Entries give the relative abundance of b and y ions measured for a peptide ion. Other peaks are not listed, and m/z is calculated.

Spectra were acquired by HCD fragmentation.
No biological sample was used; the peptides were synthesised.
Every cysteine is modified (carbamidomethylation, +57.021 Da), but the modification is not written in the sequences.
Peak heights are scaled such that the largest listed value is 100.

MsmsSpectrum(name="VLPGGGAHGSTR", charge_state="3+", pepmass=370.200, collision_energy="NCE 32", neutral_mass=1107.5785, peak_list=[
    (175.119, 14, "y1"),
    (213.160, 15, "b2"),
    (276.167, 3, "y2"),
    (279.143, 48, "y5++"),
    (314.662, 7, "y6++"),
    (343.172, 12, "y7++"),
    (363.199, 10, "y3"),
    (371.683, 28, "y8++"),
    (400.194, 100, "y9++"),
    (420.220, 75, "y4"),
    (448.720, 36, "y10++"),
    (557.279, 40, "y5"),
    (628.316, 6, "y6"),
    (685.338, 7, "y7"),
    (742.359, 19, "y8"),
    (799.381, 68, "y9")
])

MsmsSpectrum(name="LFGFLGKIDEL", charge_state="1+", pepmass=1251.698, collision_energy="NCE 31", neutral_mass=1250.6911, peak_list=[
    (261.160, 36, "b2"),
    (318.181, 82, "b3"),
    (465.250, 91, "b4"),
    (578.334, 30, "b5"),
    (617.350, 57, "y5"),
    (674.372, 100, "y6"),
    (763.450, 73, "b7"),
    (787.456, 35, "y7"),
    (876.534, 97, "b8"),
    (991.561, 70, "b9"),
    (1120.604, 56, "b10")
])

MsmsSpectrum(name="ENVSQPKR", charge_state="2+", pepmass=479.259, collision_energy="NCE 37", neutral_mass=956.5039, peak_list=[
    (175.119, 39, "y1"),
    (244.093, 34, "b2"),
    (400.267, 72, "y3"),
    (528.325, 17, "y4"),
    (615.357, 100, "y5"),
    (714.426, 38, "y6")
])

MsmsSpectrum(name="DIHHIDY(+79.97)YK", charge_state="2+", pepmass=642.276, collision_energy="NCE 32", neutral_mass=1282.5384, peak_list=[
    (147.113, 19, "y1"),
    (229.118, 2, "b2"),
    (310.176, 16, "y2"),
    (366.177, 74, "b3"),
    (459.691, 33, "y6++"),
    (487.692, 13, "b7++"),
    (503.236, 28, "b4"),
    (528.221, 100, "y7++"),
    (553.206, 28, "y3"),
    (584.763, 18, "y8++"),
    (616.320, 12, "b5"),
    (668.233, 41, "y4"),
    (731.347, 18, "b6"),
    (781.317, 58, "y5"),
    (918.376, 93, "y6"),
    (974.377, 18, "b7"),
    (1055.435, 10, "y7"),
    (1137.440, 9, "b8")
])

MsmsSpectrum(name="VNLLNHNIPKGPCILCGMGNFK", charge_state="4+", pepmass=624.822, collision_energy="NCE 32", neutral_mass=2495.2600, peak_list=[
    (147.113, 42, "y1"),
    (214.119, 51, "b2"),
    (294.181, 19, "y2"),
    (327.203, 16, "b3"),
    (465.246, 31, "y4"),
    (596.286, 12, "y5"),
    (653.308, 99, "y6"),
    (686.334, 15, "y18+++"),
    (729.388, 17, "b13++"),
    (741.357, 20, "y13++"),
    (761.724, 24, "y20+++"),
    (785.930, 15, "b14++"),
    (789.883, 35, "y14++"),
    (799.738, 13, "y21+++"),
    (805.432, 27, "b7"),
    (813.338, 100, "y7"),
    (903.447, 11, "y16++"),
    (918.516, 64, "b8"),
    (926.422, 36, "y8"),
    (1039.506, 11, "y9"),
    (1085.540, 12, "y19++")
])

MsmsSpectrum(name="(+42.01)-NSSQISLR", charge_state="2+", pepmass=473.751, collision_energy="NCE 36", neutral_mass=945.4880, peak_list=[
    (175.119, 69, "y1"),
    (244.093, 11, "b2"),
    (288.203, 21, "y2"),
    (331.125, 4, "b3"),
    (375.235, 88, "y3"),
    (488.319, 100, "y4"),
    (616.378, 64, "y5"),
    (703.410, 46, "y6"),
    (790.442, 51, "y7")
])

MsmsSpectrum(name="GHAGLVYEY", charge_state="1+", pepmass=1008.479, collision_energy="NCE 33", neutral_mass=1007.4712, peak_list=[
    (195.088, 60, "b2"),
    (266.125, 45, "b3"),
    (311.124, 2, "y2"),
    (323.146, 56, "b4"),
    (436.230, 100, "b5"),
    (474.187, 4, "y3"),
    (535.299, 74, "b6"),
    (698.362, 21, "b7"),
    (827.405, 14, "b8"),
    (951.457, 2, "y8")
])

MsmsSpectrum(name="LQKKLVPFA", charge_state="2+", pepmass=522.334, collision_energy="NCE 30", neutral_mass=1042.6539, peak_list=[
    (237.123, 18, "y2"),
    (242.150, 36, "b2"),
    (334.176, 100, "y3"),
    (355.750, 2, "b6++"),
    (370.245, 3, "b3"),
    (401.763, 2, "y7++"),
    (404.276, 15, "b7++"),
    (433.245, 7, "y4"),
    (477.810, 32, "b8++"),
    (498.340, 6, "b4"),
    (611.424, 12, "b5"),
    (674.424, 12, "y6"),
    (710.492, 70, "b6"),
    (802.519, 40, "y7"),
    (807.545, 3, "b7"),
    (930.577, 6, "y8"),
    (954.614, 3, "b8")
])

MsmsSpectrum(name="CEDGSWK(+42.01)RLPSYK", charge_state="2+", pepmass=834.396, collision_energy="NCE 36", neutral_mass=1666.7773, peak_list=[
    (147.113, 49, "y1"),
    (290.081, 37, "b2"),
    (310.176, 44, "y2"),
    (405.107, 33, "b3"),
    (494.261, 100, "y4"),
    (763.446, 73, "y6"),
    (1061.447, 80, "b8"),
    (1119.631, 36, "y8"),
    (1174.531, 30, "b9"),
    (1263.684, 48, "y10"),
    (1378.711, 38, "y11")
])

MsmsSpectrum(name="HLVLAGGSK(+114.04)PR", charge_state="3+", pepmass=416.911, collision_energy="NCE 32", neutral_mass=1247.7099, peak_list=[
    (136.589, 2, "y2++"),
    (175.119, 17, "y1"),
    (251.150, 57, "b2"),
    (257.658, 3, "y3++"),
    (267.674, 7, "b5++"),
    (272.172, 100, "y2"),
    (296.184, 3, "b6++"),
    (301.174, 18, "y4++"),
    (329.685, 11, "y5++"),
    (350.219, 75, "b3"),
    (358.196, 5, "y6++"),
    (393.714, 1, "y7++"),
    (463.303, 81, "b4"),
    (514.310, 21, "y3"),
    (534.340, 14, "b5"),
    (591.361, 8, "b6"),
    (601.342, 33, "y4"),
    (648.383, 8, "b7"),
    (658.363, 40, "y5"),
    (715.385, 73, "y6"),
    (735.415, 3, "b8"),
    (786.422, 23, "y7"),
    (899.506, 2, "y8")
])

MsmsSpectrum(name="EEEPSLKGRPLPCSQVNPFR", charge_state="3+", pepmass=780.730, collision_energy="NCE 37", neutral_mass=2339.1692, peak_list=[
    (175.119, 23, "y1"),
    (259.092, 27, "b2"),
    (388.135, 6, "b3"),
    (419.240, 15, "y3"),
    (533.283, 15, "y4"),
    (552.766, 6, "y9++"),
    (632.352, 11, "y5"),
    (760.410, 6, "y6"),
    (764.396, 55, "y13++"),
    (828.444, 51, "y14++"),
    (847.442, 16, "y7"),
    (884.986, 25, "y15++"),
    (928.502, 49, "y16++"),
    (977.028, 100, "y17++"),
    (1007.473, 12, "y8"),
    (1104.526, 16, "y9"),
    (1314.662, 23, "y11")
])